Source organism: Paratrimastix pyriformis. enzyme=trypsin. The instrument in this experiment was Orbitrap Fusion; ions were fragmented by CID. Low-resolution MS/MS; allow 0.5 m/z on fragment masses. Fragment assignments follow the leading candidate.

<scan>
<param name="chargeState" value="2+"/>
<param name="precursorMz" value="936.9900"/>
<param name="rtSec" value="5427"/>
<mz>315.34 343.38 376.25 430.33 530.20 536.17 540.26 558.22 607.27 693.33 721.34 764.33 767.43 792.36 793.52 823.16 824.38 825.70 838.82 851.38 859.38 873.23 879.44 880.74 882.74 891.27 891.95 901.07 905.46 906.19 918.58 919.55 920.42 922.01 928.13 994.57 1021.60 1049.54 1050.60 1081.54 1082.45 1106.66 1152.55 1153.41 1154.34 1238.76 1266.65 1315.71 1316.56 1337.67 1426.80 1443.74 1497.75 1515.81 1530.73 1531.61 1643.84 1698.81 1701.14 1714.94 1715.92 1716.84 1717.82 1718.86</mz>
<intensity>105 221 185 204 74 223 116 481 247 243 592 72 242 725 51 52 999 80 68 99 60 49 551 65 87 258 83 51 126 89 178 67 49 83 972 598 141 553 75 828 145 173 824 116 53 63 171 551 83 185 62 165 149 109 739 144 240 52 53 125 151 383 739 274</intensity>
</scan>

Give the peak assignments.
376.25 = y1+, 536.17 = y2+, 607.27 = y3+, 767.43 = y4+, 824.38 = y5+, 994.57 = y7+, 1081.54 = y8+, 1152.55 = y9+, 1315.71 = y10+, 1443.74 = y11+, 1530.73 = y12+, 343.38 = b1+, 430.33 = b2+, 558.22 = b3+, 721.34 = b4+, 792.36 = b5+, 879.44 = b6+, 1049.54 = b8+, 1106.66 = b9+, 1266.65 = b10+, 1337.67 = b11+, 1497.75 = b12+, 1426.80 = y11-NH3+, 540.26 = b3-H2O+, 918.58 = b7-H2O+, 315.34 = a1+, 530.20 = a3+, 693.33 = a4+, 764.33 = a5+, 851.38 = a6+, 1021.60 = a8+, 1238.76 = a10+, 928.13 = precursor-H2O++, 793.52 = b5+ isotope, 1050.60 = b8+ isotope, 1082.45 = y8+ isotope, 1153.41 = y9+ isotope, 1316.56 = y10+ isotope, 1531.61 = y12+ isotope

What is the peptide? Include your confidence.
[+229.1629]-LSQYASGLGC[+57.0215]AC[+57.0215]K[+229.1629] - almost certain

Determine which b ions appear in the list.
b1, b2, b3, b4, b5, b6, b8, b9, b10, b11 and b12.

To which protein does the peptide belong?
Selenide (PAPYR_6069, A0ABQ8UND8), residues 43 to 55.

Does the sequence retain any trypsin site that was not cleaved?
Missed sites: 0.